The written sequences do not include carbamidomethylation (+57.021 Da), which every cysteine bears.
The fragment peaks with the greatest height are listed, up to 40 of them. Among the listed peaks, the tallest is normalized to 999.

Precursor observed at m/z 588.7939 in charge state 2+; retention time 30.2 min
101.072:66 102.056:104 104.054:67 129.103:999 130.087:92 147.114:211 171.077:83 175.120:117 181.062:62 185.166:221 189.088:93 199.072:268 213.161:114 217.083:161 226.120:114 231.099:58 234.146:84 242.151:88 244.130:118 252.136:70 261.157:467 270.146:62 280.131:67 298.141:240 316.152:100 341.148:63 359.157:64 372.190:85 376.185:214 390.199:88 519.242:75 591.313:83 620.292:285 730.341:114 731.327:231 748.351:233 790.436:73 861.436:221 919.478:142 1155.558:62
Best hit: ESVIQTEENK - near certain, 99%
Mods: none
Theoretical neutral mass: 1175.5670 Da
Bond coverage: 8 of 9
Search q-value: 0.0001
Species: Candida albicans
Precursor neutral mass: 1175.573 Da
Order not shown by the fragments: E1-S2
Identified fragments:
101.072 66 imm Q
102.056 104 a1
104.054 67 ?
129.103 999 y1-H2O
130.087 92 y1-NH3
147.114 211 y1
171.077 83 ?
175.120 117 ?
181.062 62 ?
185.166 221 internal VI-CO
189.088 93 a2
199.072 268 b2-H2O
213.161 114 internal VI
217.083 161 b2
226.120 114 ?
231.099 58 internal TE
234.146 84 ?
242.151 88 internal IQ
244.130 118 y2-NH3
252.136 70 ?
261.157 467 y2
270.146 62 ?
280.131 67 ?
298.141 240 b3-H2O
316.152 100 b3
341.148 63 internal QTE-H2O
359.157 64 internal QTE
372.190 85 y3-H2O
376.185 214 ?
390.199 88 y3
519.242 75 y4
591.313 83 ?
620.292 285 y5
730.341 114 y6-H2O
731.327 231 y6-NH3
748.351 233 y6
790.436 73 ?
861.436 221 y7
919.478 142 ?
1155.558 62 ?

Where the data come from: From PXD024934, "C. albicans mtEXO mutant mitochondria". Species sampled: Candida albicans. Recorded for this sample: material: isolated mitochondria; extract: FASP trypsin digest. Proteins were cut into peptides with trypsin. Note that the data were acquired on LTQ Orbitrap Elite with HCD fragmentation.